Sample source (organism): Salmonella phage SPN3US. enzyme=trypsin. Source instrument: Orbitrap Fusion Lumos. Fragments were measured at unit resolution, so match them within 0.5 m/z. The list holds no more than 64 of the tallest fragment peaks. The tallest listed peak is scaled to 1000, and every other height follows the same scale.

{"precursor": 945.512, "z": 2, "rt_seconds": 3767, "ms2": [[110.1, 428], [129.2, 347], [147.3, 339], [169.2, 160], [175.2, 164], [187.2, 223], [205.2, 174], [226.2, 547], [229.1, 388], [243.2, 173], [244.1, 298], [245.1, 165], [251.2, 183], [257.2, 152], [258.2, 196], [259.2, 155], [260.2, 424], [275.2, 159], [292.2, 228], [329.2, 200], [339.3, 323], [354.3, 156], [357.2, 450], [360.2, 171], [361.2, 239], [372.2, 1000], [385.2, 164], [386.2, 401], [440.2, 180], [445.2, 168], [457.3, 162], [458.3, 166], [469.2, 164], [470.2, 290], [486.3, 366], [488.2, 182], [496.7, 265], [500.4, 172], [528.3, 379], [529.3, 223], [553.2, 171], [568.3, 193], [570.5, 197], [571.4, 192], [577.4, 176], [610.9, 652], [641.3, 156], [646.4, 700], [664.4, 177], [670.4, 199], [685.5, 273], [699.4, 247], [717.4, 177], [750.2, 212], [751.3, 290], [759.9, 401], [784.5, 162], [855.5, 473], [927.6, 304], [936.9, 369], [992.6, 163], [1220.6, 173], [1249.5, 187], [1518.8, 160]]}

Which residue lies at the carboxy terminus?
K, lysine.

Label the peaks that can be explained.
110.1 [imm(H)], 129.2 [a1 or y1-H2O], 147.3 [y1], 243.2 [a2], 257.2 [y2-H2O], 258.2 [y2-NH3], 275.2 [y2], 354.3 [y3-H2O], 372.2 [y3], 386.2 [b3], 440.2 [b4-NH3], 457.3 [b4], 469.2 [y4-NH3], 486.3 [y4], 570.5 [b5], 646.4 [b12 2+], 670.4 [y6], 717.4 [y13 2+], 759.9 [b14 2+], 784.5 [b7], 855.5 [b8], 936.9 [p-H2O 2+], 992.6 [b9], 1220.6 [b11], 1518.8 [b14]

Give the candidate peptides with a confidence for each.
RNDALTLAHIDALNPQK [confident, 99%]

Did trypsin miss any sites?
The sequence shows 1: after R1.